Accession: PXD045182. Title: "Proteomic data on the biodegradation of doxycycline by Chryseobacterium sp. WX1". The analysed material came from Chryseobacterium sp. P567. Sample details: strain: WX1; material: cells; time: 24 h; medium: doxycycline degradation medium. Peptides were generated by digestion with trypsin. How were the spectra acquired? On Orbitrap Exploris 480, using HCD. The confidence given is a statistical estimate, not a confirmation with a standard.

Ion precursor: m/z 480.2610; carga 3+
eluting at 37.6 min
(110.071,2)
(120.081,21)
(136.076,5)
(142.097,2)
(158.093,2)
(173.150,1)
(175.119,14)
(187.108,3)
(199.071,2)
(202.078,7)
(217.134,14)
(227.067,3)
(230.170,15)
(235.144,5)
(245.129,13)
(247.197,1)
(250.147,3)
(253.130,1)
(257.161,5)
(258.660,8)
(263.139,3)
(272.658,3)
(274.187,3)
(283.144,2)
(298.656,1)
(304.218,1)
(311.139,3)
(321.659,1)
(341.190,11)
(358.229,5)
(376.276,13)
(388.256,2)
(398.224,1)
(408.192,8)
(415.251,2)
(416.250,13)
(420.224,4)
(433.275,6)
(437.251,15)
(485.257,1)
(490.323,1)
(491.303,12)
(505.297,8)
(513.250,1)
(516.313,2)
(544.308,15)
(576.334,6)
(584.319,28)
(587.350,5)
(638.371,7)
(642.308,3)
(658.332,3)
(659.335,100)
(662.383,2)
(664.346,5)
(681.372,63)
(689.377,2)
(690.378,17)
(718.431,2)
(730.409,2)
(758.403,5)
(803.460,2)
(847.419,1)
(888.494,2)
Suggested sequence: (+229.16)-WQDVPFYVR
P(correct): 99%
PTMs: a TMT 6/10/11-plex tag on the N-terminus
Formula: C67[13C]4H100N15[15N]O16
Matched intensity: 73%
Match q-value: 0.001
Observed mass: 1437.761 Da
Residues whose order the peaks leave open: none
Annotated peaks: y1 (175.119), y2 (274.187), y3 (437.251), y4 (584.319), y5 (681.372), y5²⁺ (341.190), b1 (416.250), b2 (544.308), b3 (659.335), b4 (758.403), y1-NH3 (158.093), y2-NH3 (257.161), y3-NH3 (420.224), y5-NH3 (664.346), b3-NH3 (642.308), a1 (388.256), a2 (516.313), a4 (730.409), int. PF-CO (217.134), int. YV-CO (235.144), int. PF (245.129), int. YV (263.139), int. FY-CO (283.144), int. FY (311.139), int. PFY (408.192), immonium F (120.081), immonium Y (136.076), intact tag (230.170)